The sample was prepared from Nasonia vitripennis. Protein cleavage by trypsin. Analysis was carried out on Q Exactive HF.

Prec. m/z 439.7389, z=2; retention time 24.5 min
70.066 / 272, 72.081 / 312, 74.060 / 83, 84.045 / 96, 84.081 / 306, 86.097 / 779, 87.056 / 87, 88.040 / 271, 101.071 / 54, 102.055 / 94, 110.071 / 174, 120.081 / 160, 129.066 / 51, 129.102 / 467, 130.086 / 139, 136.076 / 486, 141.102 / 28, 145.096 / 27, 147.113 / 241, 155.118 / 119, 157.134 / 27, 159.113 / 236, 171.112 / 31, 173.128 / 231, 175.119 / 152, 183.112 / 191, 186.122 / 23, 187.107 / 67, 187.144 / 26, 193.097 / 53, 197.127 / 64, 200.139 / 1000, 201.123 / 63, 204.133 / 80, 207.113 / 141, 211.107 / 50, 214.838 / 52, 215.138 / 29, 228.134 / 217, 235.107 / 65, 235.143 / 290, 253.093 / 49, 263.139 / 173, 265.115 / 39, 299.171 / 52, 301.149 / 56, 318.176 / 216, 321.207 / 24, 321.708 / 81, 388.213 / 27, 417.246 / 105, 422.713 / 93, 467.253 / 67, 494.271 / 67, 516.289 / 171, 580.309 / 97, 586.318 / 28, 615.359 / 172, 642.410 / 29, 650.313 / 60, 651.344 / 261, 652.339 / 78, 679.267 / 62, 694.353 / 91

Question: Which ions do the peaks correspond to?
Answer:
72.081,imm(V)
84.081,imm(K-NH3)
86.097,imm(L/I)
87.056,a(1)
129.102,y(1)-H2O
130.086,y(1)-NH3
136.076,imm(Y)
147.113,y(1)
186.122,y(2)-H2O
187.107,y(2)-NH3
200.139,a(2)
204.133,y(2)
207.113,internal-AY-CO
211.107,b(2)-NH3
228.134,b(2)
235.107,internal-AY
235.143,internal-YV-CO
263.139,internal-YV
299.171,b(3)
301.149,y(3)-NH3
318.176,y(3)
417.246,y(4)
580.309,y(5)
651.344,y(6)

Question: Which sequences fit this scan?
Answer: NLAYVNGK
Confidence: 0.99

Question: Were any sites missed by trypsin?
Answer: Missed sites: 0.

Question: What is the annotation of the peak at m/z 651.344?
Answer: The signal at m/z 651.344 corresponds to y(6), namely the last 6 residues (AYVNGK), charge 1+.